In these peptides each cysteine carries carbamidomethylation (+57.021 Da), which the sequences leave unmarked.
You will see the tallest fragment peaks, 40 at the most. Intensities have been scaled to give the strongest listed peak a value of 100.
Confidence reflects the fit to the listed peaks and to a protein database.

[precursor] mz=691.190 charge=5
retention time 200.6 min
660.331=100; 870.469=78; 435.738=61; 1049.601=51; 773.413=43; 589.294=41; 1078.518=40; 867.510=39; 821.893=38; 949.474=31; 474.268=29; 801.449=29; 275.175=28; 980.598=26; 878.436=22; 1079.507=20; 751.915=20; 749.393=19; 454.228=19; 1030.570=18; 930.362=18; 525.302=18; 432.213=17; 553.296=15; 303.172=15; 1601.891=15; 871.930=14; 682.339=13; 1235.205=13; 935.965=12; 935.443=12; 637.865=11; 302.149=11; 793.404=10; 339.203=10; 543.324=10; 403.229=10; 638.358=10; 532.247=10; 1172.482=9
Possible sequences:
* KKPIQEPEVPQIDVPN[+0.9840]LKPIFGIPLADAVER	75%
* KKPIQEPEVPQIDVPNLKPIFGIPLADAVER as its M+1 isotope	15%
Taxon: Homo sapiens
Precursor neutral mass: 3450.914 Da
Fragment ions under the best match: [(339.20, "internal-PIQ"), (403.23, "y3"), (435.74, "y8++"), (454.23, "internal-EVPQ"), (474.27, "y4"), (525.30, "b9++"), (553.30, "internal-PQIDV"), (589.29, "y5"), (637.87, "b11++"), (660.33, "y6"), (751.92, "b13++"), (773.41, "y7"), (801.45, "b14++"), (870.47, "y8"), (1049.60, "b9"), (1601.89, "b14")]

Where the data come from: The sample material stems from Homo sapiens. Proteins were proteolysed with trypsin. For these spectra the fragmentation method was HCD.